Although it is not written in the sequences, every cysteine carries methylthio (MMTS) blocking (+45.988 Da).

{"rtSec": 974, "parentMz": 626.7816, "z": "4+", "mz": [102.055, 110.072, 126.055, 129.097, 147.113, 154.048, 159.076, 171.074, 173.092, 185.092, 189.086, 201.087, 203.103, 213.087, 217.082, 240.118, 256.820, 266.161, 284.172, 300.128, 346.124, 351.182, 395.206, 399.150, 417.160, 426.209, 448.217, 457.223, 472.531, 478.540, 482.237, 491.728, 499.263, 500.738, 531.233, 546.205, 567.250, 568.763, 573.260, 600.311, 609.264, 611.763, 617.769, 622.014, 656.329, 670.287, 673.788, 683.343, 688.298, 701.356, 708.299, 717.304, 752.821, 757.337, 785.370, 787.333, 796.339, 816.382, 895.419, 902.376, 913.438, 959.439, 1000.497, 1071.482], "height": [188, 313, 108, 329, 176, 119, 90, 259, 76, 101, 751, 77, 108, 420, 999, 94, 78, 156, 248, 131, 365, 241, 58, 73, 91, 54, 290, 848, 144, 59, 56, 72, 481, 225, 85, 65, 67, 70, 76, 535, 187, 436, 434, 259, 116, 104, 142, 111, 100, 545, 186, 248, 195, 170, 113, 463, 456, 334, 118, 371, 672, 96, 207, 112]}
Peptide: SEEAEKDKEGNESASPDTTSQHK, probability 99%
Modified residues: none
Formula: C99H158N30O46
Theoretical neutral mass: 2503.0946 Da
Mass error: +1.1 ppm
Explained intensity: 76%
Protein match: PHD finger protein 3 (PHF3, A0A8V0X5R8)
Explained peaks: 217.082 is b2 | 457.223 is y8++ | 189.086 is a2 | 913.438 is y8 | 701.356 is y6 | 600.311 is y5 | 499.263 is y4 | 787.333 is b15-H2O++ | 796.339 is b15++ | 213.087 is int. PD | 902.376 is b17++ | 346.124 is b3 | 816.382 is y7 | 110.072 is Imm-H | 448.217 is y8-H2O++ | 717.304 is b13++ | 284.172 is y2 | 351.182 is y6++ | 500.738 is y9++ | 752.821 is b14++ | 102.055 is Imm-E | 609.264 is b11++ | 708.299 is b13-H2O++ | 147.113 is y1 | 266.161 is y2-H2O | 673.788 is b12++ | 895.419 is y8-H2O | 1071.482 is y20-NH3++ | 683.343 is y6-H2O | 203.103 is int. TT | 185.092 is int. SP | 417.160 is b4 | 159.076 is int. SA | 531.233 is b15+++ | 201.087 is int. EA | 173.092 is int. EA-CO | 399.150 is b4-H2O | 491.728 is y9-H2O++ | 546.205 is b5 | 478.540 is b13+++ | 395.206 is y3-NH3 | 482.237 is y4-NH3

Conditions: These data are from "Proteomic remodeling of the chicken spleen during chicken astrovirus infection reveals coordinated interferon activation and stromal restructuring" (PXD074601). Organism of origin: Gallus gallus. Sample conditions: strain: specific-pathogen-free White Leghorn; material: spleen; time: 4 days post-infection. The digest was prepared with trypsin. The experiment used Q Exactive as its mass spectrometer.